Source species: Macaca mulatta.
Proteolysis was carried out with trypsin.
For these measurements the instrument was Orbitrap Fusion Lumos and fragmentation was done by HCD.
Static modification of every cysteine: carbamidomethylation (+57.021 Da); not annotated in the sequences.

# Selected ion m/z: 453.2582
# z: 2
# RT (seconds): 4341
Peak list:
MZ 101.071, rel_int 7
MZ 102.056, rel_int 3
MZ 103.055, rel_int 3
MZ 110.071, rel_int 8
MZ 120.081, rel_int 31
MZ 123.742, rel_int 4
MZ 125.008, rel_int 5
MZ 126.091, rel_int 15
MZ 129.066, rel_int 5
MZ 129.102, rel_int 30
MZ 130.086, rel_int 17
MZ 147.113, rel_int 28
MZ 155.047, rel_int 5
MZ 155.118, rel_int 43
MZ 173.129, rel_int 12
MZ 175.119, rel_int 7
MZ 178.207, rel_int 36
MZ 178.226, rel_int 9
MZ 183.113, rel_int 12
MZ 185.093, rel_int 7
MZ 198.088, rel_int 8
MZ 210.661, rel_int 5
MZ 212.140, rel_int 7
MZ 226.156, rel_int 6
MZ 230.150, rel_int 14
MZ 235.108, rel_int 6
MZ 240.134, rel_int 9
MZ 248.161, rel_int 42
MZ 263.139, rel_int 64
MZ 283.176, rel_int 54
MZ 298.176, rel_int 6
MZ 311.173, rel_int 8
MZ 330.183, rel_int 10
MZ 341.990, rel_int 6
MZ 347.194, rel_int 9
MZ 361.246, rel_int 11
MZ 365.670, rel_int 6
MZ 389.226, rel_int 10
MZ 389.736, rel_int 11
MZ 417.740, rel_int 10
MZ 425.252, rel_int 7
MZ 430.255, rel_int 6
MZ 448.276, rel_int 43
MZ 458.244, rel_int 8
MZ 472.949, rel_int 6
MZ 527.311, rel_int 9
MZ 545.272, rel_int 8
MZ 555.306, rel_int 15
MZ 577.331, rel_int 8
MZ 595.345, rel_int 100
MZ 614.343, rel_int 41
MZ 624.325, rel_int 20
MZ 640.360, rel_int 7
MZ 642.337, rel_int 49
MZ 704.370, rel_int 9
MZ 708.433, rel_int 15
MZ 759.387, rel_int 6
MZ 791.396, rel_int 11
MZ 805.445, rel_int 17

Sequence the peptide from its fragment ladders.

Converting the precursor at m/z 453.2582 (2+) to neutral mass gives 904.502 Da.

y-ion series, C-terminus onward, starting at 19.018 (water plus a proton):
y1 147.113: +128.095 = K
y2 248.161: +101.048 = T
y3 361.246: +113.085 = L/I
y4 448.276: +87.030 = S
y5 595.345: +147.069 = F
y6 708.433: +113.088 = L/I
What is left from the last y ion to MH+: 197.08 = residues left unassigned

Reading the b ions from the N-terminus, with a proton (1.007) as the start:
b ion 129.066: +128.059 = a gap, perhaps Q, or A + G
b ion 198.088: +69.022 = S(-18.01)
b ion 311.173: +113.085 = L/I
b ion 458.244: +147.071 = F
b ion 545.272: +87.028 = S
End of the b ladder to MH+ - H2O: 342.23 = residues left unassigned

Reading, N- to C-terminus: [128.059 Da]S(-18.01)LFSLTK (unresolved stretches are given as masses). I and L are not distinguished.

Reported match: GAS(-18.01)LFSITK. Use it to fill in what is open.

GA weighs 128.059, for the gap of 128.059.
Total: 904.502 Da calculated, 904.502 Da from the precursor.

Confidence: 90%
Assignments: {"y1": 147.113, "y2": 248.161, "y3": 361.246, "y4": 448.276, "y5": 595.345, "y5^2": 298.176, "y6": 708.433, "y7^2": 389.226, "b2": 129.066, "b3": 198.088, "b4": 311.173, "b5": 458.244, "b6": 545.272, "y1-H2O": 129.102, "y1-NH3": 130.086, "y2-H2O": 230.150, "y5-H2O": 577.331, "a2": 101.071, "a4": 283.176, "internal S(-18.01)LF": 330.183, "immonium F": 120.081}